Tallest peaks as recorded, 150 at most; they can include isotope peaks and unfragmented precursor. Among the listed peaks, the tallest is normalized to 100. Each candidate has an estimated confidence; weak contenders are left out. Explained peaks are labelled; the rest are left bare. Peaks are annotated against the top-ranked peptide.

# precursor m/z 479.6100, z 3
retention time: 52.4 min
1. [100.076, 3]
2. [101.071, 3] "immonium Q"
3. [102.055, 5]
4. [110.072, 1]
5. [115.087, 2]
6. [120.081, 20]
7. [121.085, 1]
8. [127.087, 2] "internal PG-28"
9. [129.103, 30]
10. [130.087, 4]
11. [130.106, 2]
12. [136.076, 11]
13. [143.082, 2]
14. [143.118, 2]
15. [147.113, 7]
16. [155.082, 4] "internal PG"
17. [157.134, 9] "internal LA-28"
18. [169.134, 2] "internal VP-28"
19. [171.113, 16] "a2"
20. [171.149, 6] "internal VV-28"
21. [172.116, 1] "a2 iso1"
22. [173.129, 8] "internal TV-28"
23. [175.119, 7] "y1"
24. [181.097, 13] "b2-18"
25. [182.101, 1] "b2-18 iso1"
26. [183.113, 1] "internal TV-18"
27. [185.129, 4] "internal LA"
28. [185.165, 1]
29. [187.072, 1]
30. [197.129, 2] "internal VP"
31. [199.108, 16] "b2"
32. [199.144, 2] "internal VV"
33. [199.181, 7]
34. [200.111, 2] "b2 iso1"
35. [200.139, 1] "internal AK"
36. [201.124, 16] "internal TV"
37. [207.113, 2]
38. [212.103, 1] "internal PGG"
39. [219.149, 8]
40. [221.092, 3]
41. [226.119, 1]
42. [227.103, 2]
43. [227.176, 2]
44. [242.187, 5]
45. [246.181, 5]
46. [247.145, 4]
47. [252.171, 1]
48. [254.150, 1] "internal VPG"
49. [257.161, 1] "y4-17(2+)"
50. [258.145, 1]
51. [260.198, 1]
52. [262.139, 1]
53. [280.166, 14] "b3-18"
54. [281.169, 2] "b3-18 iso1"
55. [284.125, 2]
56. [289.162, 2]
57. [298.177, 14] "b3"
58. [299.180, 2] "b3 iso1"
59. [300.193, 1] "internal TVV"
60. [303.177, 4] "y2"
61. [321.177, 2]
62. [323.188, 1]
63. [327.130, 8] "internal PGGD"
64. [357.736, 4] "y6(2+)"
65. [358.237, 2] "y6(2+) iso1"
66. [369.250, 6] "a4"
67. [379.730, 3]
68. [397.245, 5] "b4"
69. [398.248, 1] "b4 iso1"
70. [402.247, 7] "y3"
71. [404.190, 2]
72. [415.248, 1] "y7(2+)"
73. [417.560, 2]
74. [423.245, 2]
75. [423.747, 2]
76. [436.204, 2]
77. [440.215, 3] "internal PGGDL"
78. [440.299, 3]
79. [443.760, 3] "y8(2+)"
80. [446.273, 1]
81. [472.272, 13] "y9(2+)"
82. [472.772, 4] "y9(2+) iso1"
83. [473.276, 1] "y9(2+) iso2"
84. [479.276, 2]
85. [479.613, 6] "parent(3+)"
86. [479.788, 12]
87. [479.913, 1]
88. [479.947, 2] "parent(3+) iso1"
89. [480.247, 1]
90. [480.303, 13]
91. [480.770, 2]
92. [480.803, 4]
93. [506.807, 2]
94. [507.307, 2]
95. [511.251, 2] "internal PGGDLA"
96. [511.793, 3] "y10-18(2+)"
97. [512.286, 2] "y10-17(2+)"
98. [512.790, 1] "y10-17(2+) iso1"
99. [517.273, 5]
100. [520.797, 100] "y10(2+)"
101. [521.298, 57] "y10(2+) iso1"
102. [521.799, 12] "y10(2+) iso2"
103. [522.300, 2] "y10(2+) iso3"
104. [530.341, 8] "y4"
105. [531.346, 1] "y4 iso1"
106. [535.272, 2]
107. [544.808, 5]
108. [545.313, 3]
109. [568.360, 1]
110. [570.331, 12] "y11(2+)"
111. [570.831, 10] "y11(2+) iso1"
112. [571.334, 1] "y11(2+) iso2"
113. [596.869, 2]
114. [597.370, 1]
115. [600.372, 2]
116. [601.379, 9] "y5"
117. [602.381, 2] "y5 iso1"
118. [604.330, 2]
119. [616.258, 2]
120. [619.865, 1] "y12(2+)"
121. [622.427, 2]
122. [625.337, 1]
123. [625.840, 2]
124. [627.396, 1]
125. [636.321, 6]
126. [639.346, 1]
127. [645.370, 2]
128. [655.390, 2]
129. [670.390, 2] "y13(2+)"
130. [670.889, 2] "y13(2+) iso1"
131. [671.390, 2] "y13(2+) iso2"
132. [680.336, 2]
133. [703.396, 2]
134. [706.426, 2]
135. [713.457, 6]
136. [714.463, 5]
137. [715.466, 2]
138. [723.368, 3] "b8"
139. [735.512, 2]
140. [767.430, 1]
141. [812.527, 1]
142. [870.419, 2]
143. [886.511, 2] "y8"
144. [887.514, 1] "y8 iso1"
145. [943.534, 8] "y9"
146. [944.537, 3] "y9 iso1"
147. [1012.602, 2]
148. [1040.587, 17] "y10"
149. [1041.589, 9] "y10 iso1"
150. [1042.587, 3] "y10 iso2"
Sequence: PTVVPGGDLAKVQR
How sure: 0.90
Monoisotopic mass: 1435.8147 Da | Intensity explained: 65% | Backbone bonds with an ion: 13 of 13 | Measured neutral mass: 1435.808 Da | Order not fixed by the main ion series: none

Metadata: This one is from Homo sapiens. Experimental condition: strain: K562; material: cytoplasmic fraction; extract: total protein; method: nanoLC-MS/MS Q Exactive Plus, data-dependent. Dissociation method: HCD.